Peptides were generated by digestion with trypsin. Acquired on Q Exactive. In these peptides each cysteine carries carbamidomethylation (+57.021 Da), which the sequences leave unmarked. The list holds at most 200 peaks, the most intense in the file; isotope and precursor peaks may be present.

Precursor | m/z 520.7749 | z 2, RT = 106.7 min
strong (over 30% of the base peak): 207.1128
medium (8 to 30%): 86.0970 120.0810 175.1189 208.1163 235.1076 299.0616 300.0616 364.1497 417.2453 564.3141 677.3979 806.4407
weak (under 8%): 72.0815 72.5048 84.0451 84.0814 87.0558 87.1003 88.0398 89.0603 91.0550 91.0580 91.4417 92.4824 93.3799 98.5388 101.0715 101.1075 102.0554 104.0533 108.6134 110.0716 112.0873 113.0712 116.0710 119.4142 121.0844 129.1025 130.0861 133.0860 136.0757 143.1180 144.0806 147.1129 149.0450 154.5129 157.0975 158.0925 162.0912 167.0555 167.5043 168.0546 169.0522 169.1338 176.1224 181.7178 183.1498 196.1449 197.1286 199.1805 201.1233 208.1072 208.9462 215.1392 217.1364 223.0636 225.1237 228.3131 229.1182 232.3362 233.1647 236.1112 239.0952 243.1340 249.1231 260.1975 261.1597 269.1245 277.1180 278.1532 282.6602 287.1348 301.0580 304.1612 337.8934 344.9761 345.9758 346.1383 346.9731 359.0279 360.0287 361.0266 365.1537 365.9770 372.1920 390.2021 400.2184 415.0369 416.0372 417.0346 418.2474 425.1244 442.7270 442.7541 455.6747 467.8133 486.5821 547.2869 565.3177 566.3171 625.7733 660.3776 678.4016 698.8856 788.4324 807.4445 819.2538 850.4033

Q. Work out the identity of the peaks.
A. 175.1189 (y1 +R); 304.1612 (y2 +E); 417.2453 (y3 +L); 564.3141 (y4 +F); 282.6602 (y4 2+); 677.3979 (y5 +L); 806.4407 (y6 +E); 235.1076 (b2 +SF); 364.1497 (b3 +E); 158.0925 (y1-NH3); 287.1348 (y2-NH3); 400.2184 (y3-NH3); 547.2869 (y4-NH3); 660.3776 (y5-NH3); 788.4324 (y6-H2O); 346.1383 (b3-H2O); 207.1128 (a2); 215.1392 (int(EL-CO)); 225.1237 (int(EL-H2O)); 233.1647 (int(LF-CO)); 243.1340 (int(EL)); 249.1231 (int(FE-CO)); 261.1597 (int(LF)); 277.1180 (int(FE)); 372.1920 (int(FEL-H2O)); 390.2021 (int(FEL)); 84.0451 (immonium E-H2O); 86.0970 (immonium L/I); 102.0554 (immonium E); 112.0873 (immonium R-NH3); 120.0810 (immonium F); 87.1003 (immonium L/I isotope); 121.0844 (immonium F isotope); 176.1224 (y1 isotope); 208.1163 (a2 isotope); 236.1112 (b2 isotope); 365.1537 (b3 isotope); 418.2474 (y3 isotope); 565.3177 (y4 isotope); 566.3171 (y4 2nd isotope); 678.4016 (y5 isotope); 807.4445 (y6 isotope)

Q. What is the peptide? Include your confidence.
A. SFELFLER (confident)

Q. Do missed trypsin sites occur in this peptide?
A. None.

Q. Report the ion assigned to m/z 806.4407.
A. At m/z 806.4407 the ion is y6, which denotes the last 6 residues (ELFLER), charge 1+.

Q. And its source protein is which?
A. Histamine N-methyltransferase (LOC127366032, A0A8C4HZB9), residues 18 to 25.